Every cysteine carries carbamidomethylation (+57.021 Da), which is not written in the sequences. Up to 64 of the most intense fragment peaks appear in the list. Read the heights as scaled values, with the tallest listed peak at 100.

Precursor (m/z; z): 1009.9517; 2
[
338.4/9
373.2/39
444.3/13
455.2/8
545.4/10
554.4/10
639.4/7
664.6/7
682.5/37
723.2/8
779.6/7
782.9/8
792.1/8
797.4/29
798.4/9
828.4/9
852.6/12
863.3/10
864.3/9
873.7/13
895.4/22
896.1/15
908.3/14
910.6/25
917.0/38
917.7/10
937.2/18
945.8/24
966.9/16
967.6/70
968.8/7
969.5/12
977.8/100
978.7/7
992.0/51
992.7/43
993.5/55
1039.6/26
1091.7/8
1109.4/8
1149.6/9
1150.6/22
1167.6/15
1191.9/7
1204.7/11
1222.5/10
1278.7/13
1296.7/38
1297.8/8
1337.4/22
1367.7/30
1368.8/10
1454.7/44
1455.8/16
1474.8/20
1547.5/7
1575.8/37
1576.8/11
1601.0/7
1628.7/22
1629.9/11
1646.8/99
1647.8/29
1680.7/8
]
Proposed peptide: GESYQSAEQEIDHTAPEK [0.99]
Modified residues: none
Calculated mass: 2017.8865 Da
Precursor error: +1.2 ppm
Intensity explained: 55%
Bond coverage: 14 of 17
From protein: Uncharacterized protein YLR257W (YLR257W, Q06146)
Residues: 195-212
Taxon: Saccharomyces cerevisiae
Precursor neutral mass: 2017.889 Da
Residues the ladder does not order: G1-E2, P16-K18
Fragment assignments:
[
338.4/9 = ?
373.2/39 = y3
444.3/13 = y4
455.2/8 = ?
545.4/10 = y5
554.4/10 = ?
639.4/7 = ?
664.6/7 = y6-H2O
682.5/37 = y6
723.2/8 = ?
779.6/7 = ?
782.9/8 = y14-H2O^2
792.1/8 = y14^2
797.4/29 = y7
798.4/9 = y7 isotope
828.4/9 = ?
852.6/12 = b8
863.3/10 = ?
864.3/9 = ?
873.7/13 = y15^2
895.4/22 = ?
896.1/15 = ?
908.3/14 = ?
910.6/25 = y8
917.0/38 = y16^2
917.7/10 = ?
937.2/18 = ?
945.8/24 = ?
966.9/16 = ?
967.6/70 = ?
968.8/7 = ?
969.5/12 = ?
977.8/100 = ?
978.7/7 = ?
992.0/51 = ?
992.7/43 = ?
993.5/55 = ?
1039.6/26 = y9
1091.7/8 = ?
1109.4/8 = b10
1149.6/9 = y10-H2O
1150.6/22 = y10-NH3
1167.6/15 = y10
1191.9/7 = ?
1204.7/11 = b11-H2O
1222.5/10 = b11
1278.7/13 = y11-H2O
1296.7/38 = y11
1297.8/8 = y11 isotope
1337.4/22 = ?
1367.7/30 = y12
1368.8/10 = y12 isotope
1454.7/44 = y13
1455.8/16 = y13 isotope
1474.8/20 = b13
1547.5/7 = ?
1575.8/37 = b14
1576.8/11 = b14 isotope
1601.0/7 = ?
1628.7/22 = b15-H2O
1629.9/11 = b15-H2O isotope
1646.8/99 = b15
1647.8/29 = b15 isotope
1680.7/8 = ?
]

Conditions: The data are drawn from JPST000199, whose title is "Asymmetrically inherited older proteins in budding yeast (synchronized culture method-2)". Sample source (organism): Saccharomyces cerevisiae. Proteolysis was carried out with trypsin. Data were collected on LTQ Orbitrap. The fragment scans are low resolution (about ±0.5 m/z).